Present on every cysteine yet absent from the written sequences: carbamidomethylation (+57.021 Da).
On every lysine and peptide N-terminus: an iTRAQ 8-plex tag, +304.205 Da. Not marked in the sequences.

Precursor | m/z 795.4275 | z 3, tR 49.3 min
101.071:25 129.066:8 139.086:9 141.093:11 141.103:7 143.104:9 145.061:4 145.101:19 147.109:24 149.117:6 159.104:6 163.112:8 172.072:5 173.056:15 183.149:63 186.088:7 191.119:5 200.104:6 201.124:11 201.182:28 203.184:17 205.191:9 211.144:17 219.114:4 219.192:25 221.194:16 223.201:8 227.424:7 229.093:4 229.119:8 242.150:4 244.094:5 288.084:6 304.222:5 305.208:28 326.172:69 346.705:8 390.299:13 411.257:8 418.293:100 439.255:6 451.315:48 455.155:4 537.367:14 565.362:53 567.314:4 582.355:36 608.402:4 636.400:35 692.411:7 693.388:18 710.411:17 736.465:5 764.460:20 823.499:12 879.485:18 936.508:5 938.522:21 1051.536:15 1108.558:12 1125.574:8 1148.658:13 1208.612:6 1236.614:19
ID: IFAQDGDGQPIDIQMK
Match confidence: firm
Modified residues: only the fixed ones | Monoisotopic mass: 2383.2667 Da | Intensity explained: 72% | Backbone bonds with an ion: 14 of 15 | Order not fixed by the main ion series: P10-I11
Ions assigned:
m/z 451.32: y1
m/z 582.36: y2
m/z 710.41: y3
m/z 823.50: y4
m/z 938.52: y5
m/z 1148.66: y7
m/z 418.29: b1
m/z 565.36: b2
m/z 636.40: b3
m/z 764.46: b4
m/z 879.49: b5
m/z 936.51: b6
m/z 1051.54: b7
m/z 1108.56: b8
m/z 1236.61: b9
m/z 693.39: y3-NH3
m/z 390.30: a1
m/z 537.37: a2
m/z 608.40: a3
m/z 736.47: a4
m/z 1208.61: a9
m/z 145.06: DG-CO internal
m/z 173.06: DG internal
m/z 183.15: PI-CO internal
m/z 186.09: GQ internal
m/z 191.12: FA-CO internal
m/z 200.10: AQ internal
m/z 201.12: ID-CO internal
m/z 211.14: PI internal
m/z 219.11: FA internal
m/z 229.12: ID internal
m/z 242.15: IQ internal
m/z 244.09: QD internal
m/z 288.08: DGD internal
m/z 326.17: PID internal
m/z 439.26: PIDI internal
m/z 567.31: PIDIQ internal
m/z 101.07: Q immonium

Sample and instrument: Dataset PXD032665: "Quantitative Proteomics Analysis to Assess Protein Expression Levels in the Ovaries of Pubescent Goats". The sample originates from Capra hircus. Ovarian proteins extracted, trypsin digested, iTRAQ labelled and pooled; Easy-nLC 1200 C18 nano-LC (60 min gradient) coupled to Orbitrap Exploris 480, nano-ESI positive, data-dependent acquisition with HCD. Recorded for this sample: strain: Anhui white goat; material: ovary; itraq mix: prepubertal and pubertal ovaries. The proteins underwent trypsin digestion.